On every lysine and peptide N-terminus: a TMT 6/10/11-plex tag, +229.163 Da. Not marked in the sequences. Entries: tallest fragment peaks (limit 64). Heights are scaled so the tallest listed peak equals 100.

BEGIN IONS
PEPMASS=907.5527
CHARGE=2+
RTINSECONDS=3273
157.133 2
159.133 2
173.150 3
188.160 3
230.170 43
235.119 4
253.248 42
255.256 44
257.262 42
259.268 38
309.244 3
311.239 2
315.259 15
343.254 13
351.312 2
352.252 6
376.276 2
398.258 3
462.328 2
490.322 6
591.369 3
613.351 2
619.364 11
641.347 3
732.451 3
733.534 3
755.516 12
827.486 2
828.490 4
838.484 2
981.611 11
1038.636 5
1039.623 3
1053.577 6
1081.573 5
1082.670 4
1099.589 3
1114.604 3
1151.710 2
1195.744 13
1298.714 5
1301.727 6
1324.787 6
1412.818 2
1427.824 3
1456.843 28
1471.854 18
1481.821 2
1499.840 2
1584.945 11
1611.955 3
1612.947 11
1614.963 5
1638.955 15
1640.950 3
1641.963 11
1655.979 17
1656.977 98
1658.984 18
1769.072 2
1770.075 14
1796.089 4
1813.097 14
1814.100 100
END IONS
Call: LFEITPEKK with a sodium ion in place of a proton (+21.982 Da) (unlocalised)
Assignment confidence: 40%
Other possibilities: none in contention
Precursor neutral mass: 1813.091 Da
Ion assignments: 1814.100 -> prec, 230.170 -> tag ion, 1471.854 -> y8, 315.259 -> a1, 1195.744 -> y6, 343.254 -> b1, 619.364 -> b3, 981.611 -> y4, 1324.787 -> y7, 1053.577 -> a7, 490.322 -> b2, 1081.573 -> b7, 591.369 -> a3, 732.451 -> b4, 733.534 -> y2, 462.328 -> a2, 376.276 -> y1

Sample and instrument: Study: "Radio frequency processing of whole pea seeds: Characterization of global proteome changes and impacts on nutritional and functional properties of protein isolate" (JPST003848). Sampled organism(s): Lathyrus oleraceus subsp. oleraceus. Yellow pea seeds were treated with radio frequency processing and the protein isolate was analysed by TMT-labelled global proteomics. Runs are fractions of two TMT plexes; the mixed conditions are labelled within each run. Sample details: material: seed protein isolate. Digestion: trypsin. Instrument used: Q Exactive.